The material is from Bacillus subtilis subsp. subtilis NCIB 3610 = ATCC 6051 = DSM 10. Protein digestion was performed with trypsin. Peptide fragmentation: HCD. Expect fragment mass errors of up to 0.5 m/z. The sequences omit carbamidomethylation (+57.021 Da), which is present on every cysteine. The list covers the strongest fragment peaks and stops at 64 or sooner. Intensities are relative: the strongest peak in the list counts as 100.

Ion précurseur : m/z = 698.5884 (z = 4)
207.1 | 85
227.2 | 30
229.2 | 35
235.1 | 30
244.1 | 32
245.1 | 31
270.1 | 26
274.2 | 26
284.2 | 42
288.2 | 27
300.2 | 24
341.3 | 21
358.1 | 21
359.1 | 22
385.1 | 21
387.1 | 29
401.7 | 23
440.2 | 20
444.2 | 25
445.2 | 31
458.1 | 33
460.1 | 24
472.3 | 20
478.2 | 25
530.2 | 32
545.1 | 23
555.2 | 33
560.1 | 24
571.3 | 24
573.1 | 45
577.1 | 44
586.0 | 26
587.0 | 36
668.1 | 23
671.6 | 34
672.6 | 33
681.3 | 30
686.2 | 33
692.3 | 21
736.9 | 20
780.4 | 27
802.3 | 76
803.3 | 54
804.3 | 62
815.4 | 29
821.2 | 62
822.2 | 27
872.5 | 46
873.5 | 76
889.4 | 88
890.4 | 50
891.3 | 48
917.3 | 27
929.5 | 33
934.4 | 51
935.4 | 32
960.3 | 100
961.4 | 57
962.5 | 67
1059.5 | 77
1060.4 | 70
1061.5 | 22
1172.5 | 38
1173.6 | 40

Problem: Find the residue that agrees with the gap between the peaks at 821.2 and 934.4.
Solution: The peaks are 113.2 apart, matching leucine or isoleucine (L/I) with residue mass 113.1.

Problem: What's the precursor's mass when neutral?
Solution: The neutral mass is 2790.324 Da, from (m/z − 1.00728) × 4.

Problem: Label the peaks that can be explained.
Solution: 284.2: y2+; 444.2: y3+; 802.3: y6+; 401.7: y6++; 889.4: y7+; 960.3: y8+; 1059.5: y9+; 530.2: y9++; 1172.5: y10+; 736.9: y13++; 780.4: y14++; 815.4: y15++; 929.5: y17++; 235.1: b2+; 478.2: b4+; 577.1: b5+; 692.3: b6+; 821.2: b7+; 934.4: b8+; 460.1: b4-H2O+; 560.1: b5-NH3+; 917.3: b8-NH3+; 207.1: a2+; 822.2: b7+ isotope; 890.4: y7+ isotope; 935.4: b8+ isotope; 961.4: y8+ isotope

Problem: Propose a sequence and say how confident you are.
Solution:
1. SFENVDELIDASEGLIVASPNFCHK | secure, 99%

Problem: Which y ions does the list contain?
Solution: y2, y3, y6, y7, y8, y9, y10, y13, y14, y15 and y17.

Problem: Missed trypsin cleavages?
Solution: Zero missed sites.

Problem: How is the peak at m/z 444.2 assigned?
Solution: Ion: y3+. m/z: 444.2. Corresponds to the last 3 residues (CHK), charge 1+.

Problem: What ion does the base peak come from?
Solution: What appears at m/z 960.3 is y8+, namely the last 8 residues (ASPNFCHK), charge 1+.